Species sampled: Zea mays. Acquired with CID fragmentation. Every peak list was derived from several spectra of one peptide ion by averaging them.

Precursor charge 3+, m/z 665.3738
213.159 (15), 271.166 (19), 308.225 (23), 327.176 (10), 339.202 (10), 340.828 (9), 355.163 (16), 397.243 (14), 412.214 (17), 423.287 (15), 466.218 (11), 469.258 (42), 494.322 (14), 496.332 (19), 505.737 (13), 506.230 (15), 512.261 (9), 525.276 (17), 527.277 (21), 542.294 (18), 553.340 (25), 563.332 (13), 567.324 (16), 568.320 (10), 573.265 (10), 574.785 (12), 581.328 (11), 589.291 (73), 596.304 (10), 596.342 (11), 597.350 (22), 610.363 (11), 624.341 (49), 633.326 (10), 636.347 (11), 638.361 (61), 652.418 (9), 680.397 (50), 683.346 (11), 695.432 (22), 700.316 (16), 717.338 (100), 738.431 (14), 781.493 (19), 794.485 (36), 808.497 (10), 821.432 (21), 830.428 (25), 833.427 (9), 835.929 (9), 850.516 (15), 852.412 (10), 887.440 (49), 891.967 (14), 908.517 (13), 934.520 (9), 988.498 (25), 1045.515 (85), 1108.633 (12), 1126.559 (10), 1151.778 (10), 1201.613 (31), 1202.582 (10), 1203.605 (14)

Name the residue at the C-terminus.
Arginine, symbol R.

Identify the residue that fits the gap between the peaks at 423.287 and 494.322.
The step is 71.035; alanine (A) has residue mass 71.037 and matches it.

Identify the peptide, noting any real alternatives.
  LVLPAWLGVGTGLQDALDR | 99%

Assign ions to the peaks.
213.159 = b2, 308.225 = b3-H2O, 423.287 = b4, 494.322 = b5, 525.276 = int. PAWLG, 589.291 = y5, 624.341 = int. PAWLGV, 652.418 = a6, 680.397 = b6, 700.316 = y6-NH3, 717.338 = y6, 830.428 = y7, 850.516 = b8, 887.440 = y8, 988.498 = y9, 1045.515 = y10, 1126.559 = y11-H2O, 1201.613 = y12

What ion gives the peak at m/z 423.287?
Peak at m/z 423.287, assigned b4: the first 4 residues (LVLP), charge 1+.